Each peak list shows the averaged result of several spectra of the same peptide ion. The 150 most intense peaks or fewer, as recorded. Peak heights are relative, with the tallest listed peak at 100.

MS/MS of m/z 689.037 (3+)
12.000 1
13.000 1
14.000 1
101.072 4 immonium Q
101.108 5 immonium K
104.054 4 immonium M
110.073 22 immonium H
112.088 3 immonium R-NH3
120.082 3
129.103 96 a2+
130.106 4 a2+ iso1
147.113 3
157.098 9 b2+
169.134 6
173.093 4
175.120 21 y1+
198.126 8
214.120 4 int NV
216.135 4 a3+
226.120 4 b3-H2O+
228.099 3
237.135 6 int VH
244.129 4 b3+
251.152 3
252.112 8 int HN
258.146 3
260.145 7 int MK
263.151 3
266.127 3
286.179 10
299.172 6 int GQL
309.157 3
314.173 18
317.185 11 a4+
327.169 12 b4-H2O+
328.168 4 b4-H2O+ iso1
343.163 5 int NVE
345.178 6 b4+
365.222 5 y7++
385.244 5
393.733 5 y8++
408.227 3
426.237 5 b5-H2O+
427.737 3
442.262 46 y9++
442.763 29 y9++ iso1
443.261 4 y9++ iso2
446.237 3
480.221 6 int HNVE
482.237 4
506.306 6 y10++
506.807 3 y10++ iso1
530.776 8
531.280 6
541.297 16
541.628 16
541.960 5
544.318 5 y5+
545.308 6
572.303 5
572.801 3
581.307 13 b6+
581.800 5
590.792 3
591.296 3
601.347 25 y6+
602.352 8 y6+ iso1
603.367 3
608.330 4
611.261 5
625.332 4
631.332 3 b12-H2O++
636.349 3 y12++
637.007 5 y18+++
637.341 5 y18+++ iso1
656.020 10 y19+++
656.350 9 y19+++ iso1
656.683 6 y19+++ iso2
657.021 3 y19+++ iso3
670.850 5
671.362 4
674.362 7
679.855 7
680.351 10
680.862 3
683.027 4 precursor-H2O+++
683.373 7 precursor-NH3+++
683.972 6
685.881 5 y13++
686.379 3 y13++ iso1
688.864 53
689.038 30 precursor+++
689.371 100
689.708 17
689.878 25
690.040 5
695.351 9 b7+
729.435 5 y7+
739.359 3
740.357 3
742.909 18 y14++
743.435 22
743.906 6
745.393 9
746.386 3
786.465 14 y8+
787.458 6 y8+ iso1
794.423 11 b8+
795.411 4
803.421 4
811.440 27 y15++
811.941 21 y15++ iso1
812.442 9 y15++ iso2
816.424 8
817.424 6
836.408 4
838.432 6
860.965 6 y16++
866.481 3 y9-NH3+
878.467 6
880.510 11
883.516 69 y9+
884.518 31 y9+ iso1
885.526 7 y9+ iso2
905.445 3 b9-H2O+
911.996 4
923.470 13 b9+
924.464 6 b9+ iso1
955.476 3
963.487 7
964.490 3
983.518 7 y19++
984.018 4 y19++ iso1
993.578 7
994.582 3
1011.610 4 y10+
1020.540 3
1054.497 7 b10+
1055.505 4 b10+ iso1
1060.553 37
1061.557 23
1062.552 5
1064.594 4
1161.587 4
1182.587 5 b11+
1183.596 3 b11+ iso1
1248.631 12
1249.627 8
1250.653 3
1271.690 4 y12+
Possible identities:
1. VGSTVHNVEMKPGKGGQLAR (99%)
Mods: none; Matched intensity: 55%; Bond coverage: 16 of 19; Protein match: Large ribosomal subunit protein uL2 (rplB, P60422); Location: 137-156; Organism: Escherichia coli

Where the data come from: The specimen is from Escherichia coli. The technique used to fragment the peptides was HCD.